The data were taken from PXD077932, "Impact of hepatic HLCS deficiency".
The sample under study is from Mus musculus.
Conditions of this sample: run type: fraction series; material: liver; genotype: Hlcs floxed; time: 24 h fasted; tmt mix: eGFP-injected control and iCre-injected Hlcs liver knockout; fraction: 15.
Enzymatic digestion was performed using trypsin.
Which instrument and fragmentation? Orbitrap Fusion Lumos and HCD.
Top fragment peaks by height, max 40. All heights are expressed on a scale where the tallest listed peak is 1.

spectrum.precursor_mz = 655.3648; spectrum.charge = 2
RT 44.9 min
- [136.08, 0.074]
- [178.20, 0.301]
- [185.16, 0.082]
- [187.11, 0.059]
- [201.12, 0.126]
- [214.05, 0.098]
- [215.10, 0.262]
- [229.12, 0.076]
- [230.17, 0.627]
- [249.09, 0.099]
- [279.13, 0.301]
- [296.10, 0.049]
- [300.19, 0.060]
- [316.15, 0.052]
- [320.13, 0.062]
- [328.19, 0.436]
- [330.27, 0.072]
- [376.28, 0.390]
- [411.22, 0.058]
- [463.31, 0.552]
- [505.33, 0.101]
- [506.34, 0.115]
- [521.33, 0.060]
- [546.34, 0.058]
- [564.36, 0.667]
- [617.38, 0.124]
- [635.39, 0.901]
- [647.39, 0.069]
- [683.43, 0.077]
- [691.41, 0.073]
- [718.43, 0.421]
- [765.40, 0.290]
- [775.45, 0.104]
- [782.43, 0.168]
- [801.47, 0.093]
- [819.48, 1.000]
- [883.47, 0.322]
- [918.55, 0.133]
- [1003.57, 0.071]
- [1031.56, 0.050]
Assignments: 376.28 y(1) +K[+229.1629]; 463.31 y(2) +S; 564.36 y(3) +T; 635.39 y(4) +A; 782.43 y(5) +M[+15.9949]; 883.47 y(6) +T; 215.10 b(2) +VD; 328.19 b(3) +L; 546.34 y(3)-H2O; 617.38 y(4)-H2O; 718.43 y(5)-CH4SO; 765.40 y(5)-NH3; 819.48 y(6)-CH4SO; 918.55 y(7)-CH4SO; 187.11 a(2); 300.19 a(3); 201.12 VT internal; 229.12 DL internal; 249.09 TM[+15.9949] internal; 320.13 TM[+15.9949]A internal; 230.17 intact tag
Putative peptide: VDLVTM[+15.9949]ATSK[+229.1629] (prob. 99%)
Modifications: oxidation on M6 and a TMT 6/10/11-plex tag on K10
Theoretical neutral mass: 1308.7162 Da
Error: -0.9 ppm
Bonds covered: 8 of 9
Organism: Mus musculus
Measured neutral mass: 1308.715 Da
Residues the ladder does not order: V1-D2